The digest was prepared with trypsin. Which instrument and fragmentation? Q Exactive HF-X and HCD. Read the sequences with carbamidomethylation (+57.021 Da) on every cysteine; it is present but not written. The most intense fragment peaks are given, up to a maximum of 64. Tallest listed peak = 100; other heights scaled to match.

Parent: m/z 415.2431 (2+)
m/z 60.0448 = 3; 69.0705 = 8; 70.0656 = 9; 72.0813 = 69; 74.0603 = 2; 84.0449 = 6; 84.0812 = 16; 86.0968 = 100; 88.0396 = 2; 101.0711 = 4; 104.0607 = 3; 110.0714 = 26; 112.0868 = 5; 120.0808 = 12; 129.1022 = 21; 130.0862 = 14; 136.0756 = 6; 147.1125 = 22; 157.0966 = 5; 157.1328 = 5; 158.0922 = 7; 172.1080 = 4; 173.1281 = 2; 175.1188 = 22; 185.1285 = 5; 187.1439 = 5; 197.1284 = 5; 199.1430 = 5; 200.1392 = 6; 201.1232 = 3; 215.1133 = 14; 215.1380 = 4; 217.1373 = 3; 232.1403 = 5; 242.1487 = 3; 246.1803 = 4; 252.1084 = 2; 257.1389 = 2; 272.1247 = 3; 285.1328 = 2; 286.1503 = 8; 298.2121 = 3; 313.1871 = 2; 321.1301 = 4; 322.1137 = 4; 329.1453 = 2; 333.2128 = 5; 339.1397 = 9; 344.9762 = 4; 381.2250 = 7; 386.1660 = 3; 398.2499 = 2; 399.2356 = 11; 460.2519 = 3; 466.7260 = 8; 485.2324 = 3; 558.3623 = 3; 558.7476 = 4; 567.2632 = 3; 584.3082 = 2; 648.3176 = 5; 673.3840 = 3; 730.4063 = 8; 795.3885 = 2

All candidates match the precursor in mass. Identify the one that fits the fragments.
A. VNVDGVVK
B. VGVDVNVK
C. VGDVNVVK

C

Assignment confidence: 99%
Explained peaks: 147.1125 = y1+, 246.1803 = y2+, 558.3623 = y5+, 673.3840 = y6+, 730.4063 = y7+, 157.0966 = b2+, 272.1247 = b3+, 485.2324 = b5+, 584.3082 = b6+, 130.0862 = y1-NH3+, 129.1022 = a2+, 313.1871 = int(VNV), 329.1453 = int(DVN), 386.1660 = int(GDVN), 72.0813 = imm(V), 84.0812 = imm(K-NH3), 88.0396 = imm(D)